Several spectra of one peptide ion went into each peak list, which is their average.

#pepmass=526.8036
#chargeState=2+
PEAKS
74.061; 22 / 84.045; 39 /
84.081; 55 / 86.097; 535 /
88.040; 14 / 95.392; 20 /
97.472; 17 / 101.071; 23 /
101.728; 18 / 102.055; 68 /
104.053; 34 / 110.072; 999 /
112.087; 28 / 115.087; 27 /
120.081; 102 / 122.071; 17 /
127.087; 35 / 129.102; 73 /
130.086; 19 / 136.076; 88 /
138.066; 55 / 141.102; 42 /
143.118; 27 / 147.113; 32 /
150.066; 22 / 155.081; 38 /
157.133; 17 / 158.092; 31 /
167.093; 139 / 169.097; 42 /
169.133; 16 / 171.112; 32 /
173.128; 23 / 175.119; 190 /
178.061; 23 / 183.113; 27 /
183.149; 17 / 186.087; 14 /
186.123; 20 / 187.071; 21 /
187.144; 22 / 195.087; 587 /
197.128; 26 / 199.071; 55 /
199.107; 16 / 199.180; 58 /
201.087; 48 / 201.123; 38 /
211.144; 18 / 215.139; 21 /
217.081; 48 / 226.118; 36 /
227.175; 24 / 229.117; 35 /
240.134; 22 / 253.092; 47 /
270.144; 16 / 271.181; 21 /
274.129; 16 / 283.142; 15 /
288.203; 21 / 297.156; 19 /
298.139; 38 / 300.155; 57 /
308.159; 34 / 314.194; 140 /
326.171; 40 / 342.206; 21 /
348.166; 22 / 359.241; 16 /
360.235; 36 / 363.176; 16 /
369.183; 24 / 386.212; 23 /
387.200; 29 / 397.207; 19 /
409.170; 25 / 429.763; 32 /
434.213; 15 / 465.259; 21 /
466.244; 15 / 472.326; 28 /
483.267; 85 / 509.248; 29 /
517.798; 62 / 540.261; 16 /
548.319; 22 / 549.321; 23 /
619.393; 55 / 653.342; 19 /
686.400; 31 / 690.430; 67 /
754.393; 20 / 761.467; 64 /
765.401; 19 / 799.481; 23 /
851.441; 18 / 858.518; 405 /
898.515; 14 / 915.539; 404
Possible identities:
1. HGPAAFLALR, probability 0.99
Modified residues: none
Monoisotopic mass: 1051.5927 Da
Protein match: Protein/nucleic acid deglycase 1 (hchA, P31658)
Residues whose order the peaks leave open: none
What each peak is: 86.097 L/I immonium, 110.072 H immonium, 112.087 R-17 immonium, 120.081 F immonium, 127.087 int. GP-28, 141.102 int. PA-28, 155.081 int. GP, 158.092 y1-17, 167.093 a2, 169.097 int. PA, 175.119 y1, 195.087 b2, 226.118 int. GPA, 240.134 int. PAA, 274.129 b3-18, 288.203 y2, 297.156 int. GPAA, 359.241 y3, 363.176 b4, 387.200 int. PAAF, 429.763 y8(2+), 434.213 b5, 472.326 y4, 517.798 prec-18(2+), 619.393 y5, 690.430 y6, 761.467 y7, 765.401 b8, 858.518 y8, 898.515 y9-17, 915.539 y9

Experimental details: The origin of the sample is Escherichia coli. Precursor fragmentation: HCD.